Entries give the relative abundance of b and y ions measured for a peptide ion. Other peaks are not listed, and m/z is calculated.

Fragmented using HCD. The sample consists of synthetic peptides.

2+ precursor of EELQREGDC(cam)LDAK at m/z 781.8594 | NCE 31
147.113 50 y(1)
218.150 100 y(2)
333.177 38 y(3)
606.292 38 y(5)
717.338 38 y(12)++
957.427 62 b(8)
1345.569 75 b(11)

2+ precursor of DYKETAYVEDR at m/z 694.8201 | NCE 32
175.119 30 y(1)
279.098 3 b(2)
290.146 19 y(2)
407.193 3 b(3)
419.188 10 y(3)
536.235 19 b(4)
555.775 39 y(9)++
637.307 13 y(10)++
681.320 30 y(5)
708.320 2 b(6)
752.357 37 y(6)
853.405 86 y(7)
982.448 100 y(8)
1110.543 16 y(9)

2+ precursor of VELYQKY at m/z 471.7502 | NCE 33
182.081 51 y(1)
229.118 100 b(2)
310.176 85 y(2)
342.202 10 b(3)
422.216 7 y(6)++
438.235 25 y(3)
601.298 31 y(4)
633.324 3 b(5)
714.382 46 y(5)
843.425 22 y(6)

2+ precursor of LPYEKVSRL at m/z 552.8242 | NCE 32
211.144 8 b(2)
301.703 1 y(5)++
374.207 2 b(3)
375.235 4 y(3)
447.756 12 y(7)++
474.303 12 y(4)
487.277 5 b(8)++
496.282 100 y(8)++
503.250 3 b(4)
602.398 19 y(5)
731.441 27 y(6)
894.504 36 y(7)
991.557 12 y(8)

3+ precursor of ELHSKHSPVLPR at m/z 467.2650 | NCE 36
175.119 13 y(1)
272.172 21 y(2)
291.192 30 y(5)++
380.193 13 b(3)
385.256 36 y(3)
403.238 5 y(7)++
484.324 43 y(4)
579.331 6 y(10)++
581.377 100 y(5)
595.320 2 b(5)
668.409 37 y(6)
805.468 13 y(7)
819.411 1 b(7)
933.563 5 y(8)
1020.595 4 y(9)

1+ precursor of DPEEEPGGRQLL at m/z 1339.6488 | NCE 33
600.215 1 b(5)
740.441 24 y(7)
869.484 8 y(8)
967.412 1 b(9)
998.527 7 y(9)
1127.569 2 y(10)
1224.622 100 y(11)

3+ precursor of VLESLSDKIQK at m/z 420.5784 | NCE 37
147.113 45 y(1)
213.160 31 b(2)
258.679 2 y(4)++
275.171 41 y(2)
316.192 2 y(5)++
342.202 3 b(3)
359.708 16 y(6)++
388.255 41 y(3)
416.250 18 y(7)++
429.234 1 b(4)
459.766 10 y(8)++
516.350 44 y(4)
524.288 4 y(9)++
631.377 25 y(5)
718.409 100 y(6)
831.493 19 y(7)
918.525 32 y(8)
1047.568 7 y(9)

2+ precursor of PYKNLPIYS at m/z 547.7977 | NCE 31
106.050 19 y(1)
261.123 11 b(2)
269.113 100 y(2)
308.676 2 b(5)++
357.203 35 b(6)++
382.197 3 y(3)
389.218 15 b(3)
413.745 32 b(7)++
479.250 22 y(4)
495.276 15 b(8)++
503.261 10 b(4)
592.334 2 y(5)
616.345 43 b(5)
713.398 14 b(6)
826.482 51 b(7)
834.472 14 y(7)
989.545 2 b(8)
997.535 10 y(8)

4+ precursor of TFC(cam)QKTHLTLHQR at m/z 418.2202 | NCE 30
175.119 27 y(1)
220.622 23 y(3)++
249.123 11 b(2)
277.164 9 y(4)++
302.175 5 y(7)+++
303.178 40 y(2)
327.688 14 y(5)++
335.858 2 y(8)+++
378.556 2 y(9)+++
384.230 19 y(6)++
440.236 62 y(3)
452.211 2 b(7)++
452.759 27 y(7)++
474.586 79 y(11)+++
503.283 19 y(8)++
508.753 5 b(8)++
523.609 25 y(12)+++
553.320 47 y(4)
567.331 27 y(9)++
631.360 11 y(10)++
654.368 100 y(5)
711.375 17 y(11)++
767.452 31 y(6)
904.511 7 y(7)
1005.559 8 y(8)